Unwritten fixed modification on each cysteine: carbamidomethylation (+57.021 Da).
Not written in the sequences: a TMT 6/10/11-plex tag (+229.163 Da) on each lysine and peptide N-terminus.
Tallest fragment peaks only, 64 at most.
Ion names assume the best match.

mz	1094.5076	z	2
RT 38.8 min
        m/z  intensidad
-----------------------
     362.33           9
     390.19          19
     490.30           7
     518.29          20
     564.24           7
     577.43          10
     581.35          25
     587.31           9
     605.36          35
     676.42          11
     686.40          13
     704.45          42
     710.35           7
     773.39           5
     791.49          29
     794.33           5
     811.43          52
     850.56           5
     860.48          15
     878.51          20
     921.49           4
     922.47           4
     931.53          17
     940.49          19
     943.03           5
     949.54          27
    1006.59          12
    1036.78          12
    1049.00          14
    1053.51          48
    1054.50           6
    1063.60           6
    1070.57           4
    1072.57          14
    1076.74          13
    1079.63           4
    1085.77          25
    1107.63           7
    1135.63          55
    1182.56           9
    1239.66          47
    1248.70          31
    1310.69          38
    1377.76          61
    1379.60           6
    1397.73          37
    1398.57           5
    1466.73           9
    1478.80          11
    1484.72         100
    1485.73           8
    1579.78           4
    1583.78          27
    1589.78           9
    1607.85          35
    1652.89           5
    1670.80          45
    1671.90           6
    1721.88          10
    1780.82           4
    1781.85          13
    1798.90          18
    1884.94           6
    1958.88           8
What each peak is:
581.35	y4
710.35	y5
811.43	y6
940.49	y7
1053.51	y8
1182.56	y9
1239.66	y10
1310.69	y11
1397.73	y12
1484.72	y13
1583.78	y14
1670.80	y15
1798.90	y16
390.19	b1
518.29	b2
605.36	b3
704.45	b4
791.49	b5
878.51	b6
949.54	b7
1006.59	b8
1135.63	b9
1248.70	b10
1377.76	b11
1478.80	b12
1607.85	b13
1721.88	b14
1884.94	b15
564.24	y4-NH3
794.33	y6-NH3
1379.60	y12-H2O
1466.73	y13-H2O
1652.89	y15-H2O
1780.82	y16-H2O
1781.85	y16-NH3
587.31	b3-H2O
686.40	b4-H2O
773.39	b5-H2O
860.48	b6-H2O
931.53	b7-H2O
1589.78	b13-H2O
362.33	a1
490.30	a2
577.43	a3
676.42	a4
850.56	a6
921.49	a7
1107.63	a9
1579.78	a13
1085.77	parent-H2O^2
1054.50	y8 13C
1398.57	y12 13C
1485.73	y13 13C
1671.90	y15 13C
Candidate: CQSVSSAGELETENYER [0.99]
Molecular formula: C86[13C]4H143N24[15N]O36S
Calculated monoisotopic mass: 2186.9953 Da
Precursor mass error: +2.5 ppm
Share of listed intensity explained: 93%
Bond coverage: 15 of 16
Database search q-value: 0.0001
Source protein: Trimethylguanosine synthase (TGS1, Q96RS0)
Protein's organism: Homo sapiens
Observed mass: 2187.001 Da
Residues whose order the peaks leave open: E16-R17

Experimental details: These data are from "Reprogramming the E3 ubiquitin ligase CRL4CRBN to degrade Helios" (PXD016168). This one is from Homo sapiens. Conditions of this sample: run type: fraction series; strain: Jurkat; material: cells; health: T-cell acute lymphoblastic leukemia cell line; time: 4 hours; tmt channels: vehicle (DMSO) x3, ALV1 1 µM, ALV2 1 µM; fraction: 11. The sample was digested using trypsin. Spectra from Orbitrap Fusion Lumos, fragmentation method CID. Fragments were measured at unit resolution, so match them within 0.5 m/z.